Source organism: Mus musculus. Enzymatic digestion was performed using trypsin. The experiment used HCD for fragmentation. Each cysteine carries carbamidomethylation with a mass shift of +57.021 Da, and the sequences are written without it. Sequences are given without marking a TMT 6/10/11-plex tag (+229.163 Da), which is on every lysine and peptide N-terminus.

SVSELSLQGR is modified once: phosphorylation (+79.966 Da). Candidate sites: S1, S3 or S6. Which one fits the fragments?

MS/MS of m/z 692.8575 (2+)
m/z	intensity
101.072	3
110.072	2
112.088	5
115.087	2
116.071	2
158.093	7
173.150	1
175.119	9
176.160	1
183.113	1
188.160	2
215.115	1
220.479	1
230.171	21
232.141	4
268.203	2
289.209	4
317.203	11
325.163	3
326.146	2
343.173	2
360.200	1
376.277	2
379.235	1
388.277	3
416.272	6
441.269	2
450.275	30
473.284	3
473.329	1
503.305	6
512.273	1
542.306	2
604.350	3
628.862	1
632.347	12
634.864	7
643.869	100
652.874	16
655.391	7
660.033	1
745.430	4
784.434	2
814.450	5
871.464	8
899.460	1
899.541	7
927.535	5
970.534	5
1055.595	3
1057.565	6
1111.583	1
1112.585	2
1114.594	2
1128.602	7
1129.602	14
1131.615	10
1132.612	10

So it is S6: SVSELS(+79.97)LQGR. For b3 at 503.305, b4 at 632.347 and b5 at 745.430, S6 gives a match and placement on S3 gives none. The fragment evidence, b1 at 317.203, b2 at 416.272 and b4 at 632.347, agrees with S6 but not with S1.

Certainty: 0.99
Annotated peaks: 643.869 = parent-H3PO4^2, 230.171 = cleaved tag, 632.347 = b4, 317.203 = b1, 175.119 = y1, 871.464 = y8-H3PO4, 655.391 = y6-H3PO4, 158.093 = y1-NH3, 416.272 = b2, 503.305 = b3, 112.088 = immonium R-NH3, 814.450 = b6-H3PO4, 927.535 = b7-H3PO4, 970.534 = y9-H3PO4, 232.141 = y2, 745.430 = b5, 289.209 = a1, 101.072 = immonium Q, 473.284 = y4, 388.277 = a2, 604.350 = a4, 1055.595 = b8-H3PO4, 542.306 = y5-H3PO4, 343.173 = y3-NH3, 784.434 = y7-H3PO4, 360.200 = y3, 215.115 = y2-NH3